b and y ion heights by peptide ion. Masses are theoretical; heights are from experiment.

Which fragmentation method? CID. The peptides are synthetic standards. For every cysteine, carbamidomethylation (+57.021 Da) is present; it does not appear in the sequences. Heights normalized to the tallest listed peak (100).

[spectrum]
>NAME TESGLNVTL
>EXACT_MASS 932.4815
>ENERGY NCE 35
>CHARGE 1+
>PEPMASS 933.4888
{318.130, 0.5} b3, {375.151, 0.4} b4, {446.261, 8.7} y4, {488.235, 5.6} b5, {559.345, 1.6} y5, {602.278, 12.9} b6
{616.366, 4.0} y6, {701.346, 100.0} b7, {703.398, 33.9} y7, {802.394, 51.9} b8

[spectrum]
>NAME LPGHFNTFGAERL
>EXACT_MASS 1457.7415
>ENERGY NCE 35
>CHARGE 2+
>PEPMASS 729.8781
{211.144, 0.3} b2, {268.166, 0.4} b3, {288.203, 3.1} y2, {384.195, 0.2} b7^2, {397.214, 0.3} y7^2, {405.224, 4.2} b4
{417.246, 2.1} y3, {454.235, 0.2} y8^2, {486.240, 0.5} b9^2, {488.283, 2.3} y4, {521.759, 0.2} b10^2, {545.304, 10.4} y5
{552.293, 5.9} b5, {586.280, 0.3} b11^2, {596.299, 33.9} y10^2, {624.810, 19.1} y11^2, {664.331, 22.0} b12^2, {666.336, 3.3} b6
{673.336, 100.0} y12^2, {692.373, 10.8} y6, {767.383, 1.5} b7, {793.420, 10.0} y7, {907.463, 28.4} y8, {914.452, 3.0} b8
{971.473, 1.1} b9, {1042.510, 2.0} b10, {1054.532, 33.3} y9, {1171.553, 3.0} b11, {1191.591, 4.5} y10, {1248.612, 12.2} y11
{1327.654, 0.1} b12, {1345.665, 0.9} y12

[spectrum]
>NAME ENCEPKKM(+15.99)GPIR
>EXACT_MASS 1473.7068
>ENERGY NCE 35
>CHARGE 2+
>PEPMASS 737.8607
{244.093, 13.8} b2, {359.207, 6.9} y6^2, {404.123, 9.1} b3, {442.277, 10.1} y4, {471.781, 34.2} y8^2, {533.166, 14.4} b4
{536.303, 16.8} y9^2, {589.313, 7.2} y5, {616.318, 46.7} y10^2, {673.339, 82.4} y11^2, {717.408, 57.1} y6, {886.409, 12.2} b7
{942.555, 100.0} y8, {1033.444, 11.9} b8, {1071.598, 9.8} y9, {1231.629, 22.6} y10

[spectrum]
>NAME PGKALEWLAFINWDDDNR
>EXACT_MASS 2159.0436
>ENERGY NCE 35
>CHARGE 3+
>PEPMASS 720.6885
{234.152, 0.4} b5^2, {260.112, 0.1} y4^2, {283.176, 4.9} b3, {289.162, 19.0} y2, {317.625, 0.3} y5^2, {354.214, 2.5} b4
{391.713, 2.0} b7^2, {404.189, 4.7} y3, {410.665, 2.5} y6^2, {448.255, 6.7} b8^2, {467.298, 14.3} b5, {467.686, 14.3} y7^2
{483.774, 9.8} b9^2, {519.216, 16.7} y4, {524.228, 7.8} y8^2, {557.308, 13.6} b10^2, {596.340, 15.7} b6, {597.762, 13.1} y9^2
{613.850, 19.9} b11^2, {633.281, 6.4} y10^2, {634.243, 54.4} y5, {670.872, 34.4} b12^2, {689.823, 20.4} y11^2, {763.911, 7.1} b13^2
{782.420, 16.1} b7, {782.863, 16.1} y12^2, {820.322, 58.4} y6, {821.425, 31.4} b14^2, {847.384, 2.0} y13^2, {878.938, 4.1} b15^2
{895.504, 17.8} b8, {903.926, 0.9} y14^2, {934.365, 100.0} y7, {936.452, 59.4} b16^2, {939.444, 0.8} y15^2, {966.541, 19.7} b9
{993.473, 3.6} b17^2, {1003.492, 0.9} y16^2, {1047.449, 24.5} y8, {1113.609, 18.4} b10, {1194.517, 14.2} y9, {1226.693, 10.6} b11
{1265.555, 8.6} y10, {1340.736, 2.5} b12, {1378.639, 0.8} y11, {1564.718, 0.1} y12, {1756.869, 0.1} b15

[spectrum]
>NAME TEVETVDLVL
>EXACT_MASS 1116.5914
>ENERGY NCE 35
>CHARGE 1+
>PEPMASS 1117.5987
{330.166, 0.9} b3, {344.254, 0.1} y3, {459.209, 2.8} b4, {459.281, 2.8} y4, {558.350, 3.9} y5, {560.256, 1.7} b5
{659.325, 8.0} b6, {659.397, 8.0} y6, {774.352, 5.4} b7, {788.440, 5.0} y7, {887.436, 34.0} b8, {887.508, 34.0} y8
{986.504, 100.0} b9

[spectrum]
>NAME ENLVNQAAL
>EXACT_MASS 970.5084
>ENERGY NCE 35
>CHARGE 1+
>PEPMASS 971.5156
{274.176, 0.2} y3, {357.177, 2.3} b3, {402.235, 4.3} y4, {456.245, 2.8} b4, {516.278, 25.3} y5, {570.288, 5.3} b5
{615.346, 6.1} y6, {698.347, 23.8} b6, {728.430, 7.4} y7, {769.384, 66.4} b7, {840.421, 100.0} b8

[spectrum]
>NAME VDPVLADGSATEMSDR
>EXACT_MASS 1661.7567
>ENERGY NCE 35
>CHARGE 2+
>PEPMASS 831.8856
{290.146, 1.3} y2, {312.155, 3.7} b3, {377.178, 4.2} y3, {411.224, 6.1} b4, {448.693, 0.1} y8^2, {477.203, 0.3} y9^2
{508.218, 10.2} y4, {524.308, 18.5} b5, {570.235, 0.1} y11^2, {595.345, 18.2} b6, {626.777, 1.2} y12^2, {637.261, 8.1} y5
{710.372, 13.5} b7, {724.838, 100.0} y14^2, {738.309, 16.3} y6, {767.393, 7.3} b8, {782.351, 4.1} y15^2, {809.346, 13.9} y7
{854.425, 8.3} b9, {896.378, 9.2} y8, {925.463, 7.6} b10, {953.399, 26.9} y9, {1026.510, 3.4} b11, {1068.426, 33.7} y10
{1139.463, 36.3} y11, {1155.553, 4.8} b12, {1252.547, 22.0} y12, {1286.593, 5.5} b13, {1351.616, 0.6} y13, {1373.625, 1.8} b14
{1448.669, 1.7} y14

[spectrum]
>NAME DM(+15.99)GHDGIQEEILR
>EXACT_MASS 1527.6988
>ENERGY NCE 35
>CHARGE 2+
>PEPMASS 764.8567
{263.070, 1.0} b2, {288.203, 4.8} y2, {315.103, 0.1} b6^2, {320.091, 0.8} b3, {371.645, 0.3} b7^2, {394.219, 1.1} y6^2
{401.287, 9.2} y3, {457.150, 10.2} b4, {479.272, 0.1} y8^2, {500.195, 0.8} b9^2, {530.330, 12.7} y4, {564.717, 1.2} b10^2
{572.177, 18.0} b5, {605.315, 28.7} y10^2, {621.259, 0.7} b11^2, {629.198, 4.5} b6, {633.826, 34.7} y11^2, {659.372, 13.3} y5
{707.343, 100.0} y12^2, {742.282, 17.6} b7, {787.431, 31.2} y6, {870.341, 5.5} b8, {900.515, 7.3} y7, {957.536, 51.7} y8
{999.384, 6.5} b9, {1072.563, 45.7} y9, {1128.426, 5.1} b10, {1209.622, 2.7} y10, {1241.510, 4.9} b11, {1266.644, 6.5} y11
{1354.594, 5.8} b12

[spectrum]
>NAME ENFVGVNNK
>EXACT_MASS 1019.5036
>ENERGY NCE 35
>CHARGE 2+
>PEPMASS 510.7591
{147.113, 0.2} y1, {244.093, 4.6} b2, {261.156, 3.3} y2, {266.148, 0.1} y5^2, {315.682, 0.3} y6^2, {375.199, 41.5} y3
{389.216, 4.8} y7^2, {391.161, 7.6} b3, {446.238, 1.5} y8^2, {474.267, 9.3} y4, {490.230, 8.6} b4, {531.289, 100.0} y5
{547.251, 0.8} b5, {630.357, 28.5} y6, {646.320, 4.7} b6, {760.362, 0.8} b7, {777.425, 10.8} y7, {874.405, 0.5} b8
{891.468, 0.2} y8

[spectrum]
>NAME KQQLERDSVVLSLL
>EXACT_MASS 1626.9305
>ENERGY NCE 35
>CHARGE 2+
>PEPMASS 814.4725
{245.186, 1.1} y2, {257.161, 0.7} b2, {332.218, 0.9} y3, {385.219, 0.9} b3, {445.302, 2.7} y4, {493.257, 0.9} b8^2
{498.303, 1.2} b4, {501.303, 0.2} y9^2, {542.791, 3.4} b9^2, {544.370, 3.2} y5, {592.325, 23.6} b10^2, {622.366, 0.4} y11^2
{627.346, 4.2} b5, {643.439, 7.2} y6, {648.867, 62.0} b11^2, {686.396, 2.5} y12^2, {692.383, 59.6} b12^2, {730.471, 3.5} y7
{748.925, 100.0} b13^2, {783.447, 2.4} b6, {845.498, 0.2} y8, {898.474, 9.6} b7, {985.506, 2.0} b8, {1001.599, 2.9} y9
{1084.575, 14.1} b9, {1130.642, 1.7} y10, {1183.643, 16.5} b10, {1243.726, 1.3} y11, {1296.727, 4.7} b11, {1371.784, 3.7} y12
{1383.759, 1.2} b12, {1499.843, 1.2} y13

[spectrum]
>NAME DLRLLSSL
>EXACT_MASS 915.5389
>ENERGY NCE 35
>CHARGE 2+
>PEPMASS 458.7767
{132.102, 2.9} y1, {219.134, 23.5} y2, {229.118, 5.4} b2, {306.166, 44.0} y3, {306.197, 44.0} b5^2, {349.713, 1.0} b6^2
{385.219, 13.0} b3, {393.229, 14.9} b7^2, {401.263, 4.3} y7^2, {419.250, 6.3} y4, {498.303, 8.0} b4, {532.334, 7.0} y5
{611.388, 100.0} b5, {688.435, 15.3} y6, {698.420, 37.6} b6, {785.452, 33.4} b7, {801.519, 0.3} y7

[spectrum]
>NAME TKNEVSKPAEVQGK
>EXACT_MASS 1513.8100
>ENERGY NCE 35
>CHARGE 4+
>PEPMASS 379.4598
{147.113, 0.3} y1, {166.600, 0.7} y3^2, {204.134, 3.6} y2, {216.134, 8.3} y4^2, {230.150, 0.9} b2, {237.121, 2.4} b4^2
{286.656, 26.7} b5^2, {295.499, 0.1} b8^3, {315.178, 6.7} y9^3, {316.174, 1.5} y6^2, {319.178, 0.9} b9^3, {330.172, 0.7} b6^2
{332.193, 12.9} y3, {344.193, 0.8} b3, {348.201, 2.0} y10^3, {362.193, 9.2} b10^3, {364.701, 1.7} y7^2, {391.215, 0.2} y11^3
{394.219, 0.2} b7^2, {395.215, 1.7} b11^3, {428.748, 1.2} y8^2, {429.230, 2.4} y12^3, {431.261, 11.1} y4, {437.902, 0.8} b12^3
{456.909, 0.8} b13^3, {471.928, 1.4} y13^3, {472.264, 100.0} y9^2, {473.235, 29.6} b4, {478.264, 2.6} b9^2, {521.798, 5.5} y10^2
{542.785, 35.0} b10^2, {560.304, 0.8} y5, {572.304, 2.1} b5, {586.320, 0.1} y11^2, {592.320, 4.6} b11^2, {631.341, 0.1} y6
{643.341, 0.1} y12^2, {659.336, 0.7} b6, {684.859, 0.1} b13^2, {728.394, 6.0} y7, {787.431, 0.1} b7, {856.489, 0.1} y8
{955.521, 0.1} b9

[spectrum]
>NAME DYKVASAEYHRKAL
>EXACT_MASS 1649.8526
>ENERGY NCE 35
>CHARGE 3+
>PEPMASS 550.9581
{203.139, 0.4} y2, {204.100, 0.1} b3^2, {244.171, 0.1} y4^2, {253.634, 0.1} b4^2, {279.098, 1.8} b2, {312.701, 2.7} y5^2
{331.234, 1.0} y3, {368.187, 0.4} b7^2, {394.232, 23.7} y6^2, {407.193, 2.1} b3, {432.709, 0.4} b8^2, {458.754, 24.4} y7^2
{487.335, 3.5} y4, {494.272, 4.0} y8^2, {506.261, 10.3} b4, {537.788, 4.4} y9^2, {573.307, 29.2} y10^2, {577.298, 1.3} b5
{582.770, 0.9} b10^2, {622.841, 100.0} y11^2, {624.394, 17.2} y5, {660.820, 0.9} b11^2, {664.330, 0.5} b6, {686.888, 29.6} y12^2
{724.868, 2.6} b12^2, {735.367, 0.9} b7, {760.386, 3.8} b13^2, {768.420, 1.2} y13^2, {787.457, 3.0} y6, {864.410, 3.6} b8
{916.500, 0.8} y7, {987.537, 0.2} y8, {1027.473, 0.4} b9, {1074.569, 0.2} y9, {1145.606, 0.3} y10, {1164.532, 0.1} b10
{1244.675, 0.1} y11

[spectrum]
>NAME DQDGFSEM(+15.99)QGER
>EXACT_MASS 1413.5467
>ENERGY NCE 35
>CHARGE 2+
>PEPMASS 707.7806
{244.093, 9.4} b2, {304.162, 3.7} y2, {359.120, 9.2} b3, {361.183, 15.7} y3, {383.163, 0.3} y6^2, {416.141, 4.0} b4
{426.679, 0.2} y7^2, {489.242, 14.8} y4, {500.214, 4.4} y8^2, {563.210, 25.3} b5, {586.238, 11.3} y10^2, {636.277, 26.3} y5
{650.242, 13.1} b6, {650.267, 13.1} y11^2, {765.320, 23.9} y6, {779.284, 7.0} b7, {852.352, 100.0} y7, {926.320, 7.4} b8
{999.420, 15.0} y8, {1054.378, 8.9} b9, {1056.442, 25.0} y9, {1111.400, 2.7} b10, {1171.468, 34.7} y10, {1240.442, 6.1} b11